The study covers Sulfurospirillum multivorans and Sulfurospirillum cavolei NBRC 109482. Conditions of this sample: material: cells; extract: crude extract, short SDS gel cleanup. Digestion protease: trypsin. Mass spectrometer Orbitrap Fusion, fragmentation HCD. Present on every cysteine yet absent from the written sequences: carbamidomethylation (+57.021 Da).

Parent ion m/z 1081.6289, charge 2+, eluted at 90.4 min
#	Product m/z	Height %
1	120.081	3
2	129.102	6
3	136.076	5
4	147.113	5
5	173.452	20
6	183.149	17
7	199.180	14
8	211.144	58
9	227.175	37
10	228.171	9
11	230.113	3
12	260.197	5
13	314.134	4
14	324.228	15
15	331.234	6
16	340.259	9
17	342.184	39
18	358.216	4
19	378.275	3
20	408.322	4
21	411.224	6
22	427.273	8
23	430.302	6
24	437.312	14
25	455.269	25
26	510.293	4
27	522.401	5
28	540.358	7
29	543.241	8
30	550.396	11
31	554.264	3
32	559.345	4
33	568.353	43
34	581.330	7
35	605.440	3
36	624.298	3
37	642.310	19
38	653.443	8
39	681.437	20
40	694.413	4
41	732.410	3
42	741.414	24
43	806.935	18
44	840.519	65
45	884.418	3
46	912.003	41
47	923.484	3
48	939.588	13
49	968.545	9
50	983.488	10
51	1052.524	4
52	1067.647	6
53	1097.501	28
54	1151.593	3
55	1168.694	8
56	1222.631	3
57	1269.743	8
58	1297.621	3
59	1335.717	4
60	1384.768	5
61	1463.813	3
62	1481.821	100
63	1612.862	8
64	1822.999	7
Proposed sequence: ILLPLMPDTTQVPALEVALK, 0.99
Modifications: none; Formula: C100H172N22O28S; Intensity explained: 79%; Backbone bonds with an ion: 16 of 19; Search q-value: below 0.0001; From protein: Methionine synthase (SMUL_2129, A0AA86APA2); Protein's organism: Sulfurospirillum multivorans; Precursor neutral mass: 2161.243 Da
Interpreted peaks:
* 129.10 = y1-H2O
* 147.11 = y1
* 183.15 = internal-LP-CO
* 199.18 = a2
* 211.14 = internal-LP
* 227.18 = b2
* 230.11 = internal-TQ
* 260.20 = y2
* 314.13 = internal-PDT
* 324.23 = internal-LLP
* 331.23 = y3
* 340.26 = b3
* 342.18 = internal-PLM
* 411.22 = internal-PALE
* 430.30 = y4
* 437.31 = b4
* 455.27 = internal-LPLM
* 510.29 = internal-PALEV
* 522.40 = a5
* 543.24 = internal-PDTTQ
* 550.40 = b5
* 554.26 = internal-PLMPD
* 559.35 = y5
* 581.33 = internal-PALEVA
* 642.31 = internal-PDTTQV
* 653.44 = a6
* 681.44 = b6
* 732.41 = y14-H2O(2+)
* 741.41 = y14(2+)
* 806.94 = y15(2+)
* 840.52 = y8
* 912.00 = y17(2+)
* 939.59 = y9
* 968.55 = y18(2+)
* 1067.65 = y10
* 1168.69 = y11
* 1269.74 = y12
* 1384.77 = y13
* 1463.81 = y14-H2O
* 1481.82 = y14
* 1612.86 = y15
* 1823.00 = y17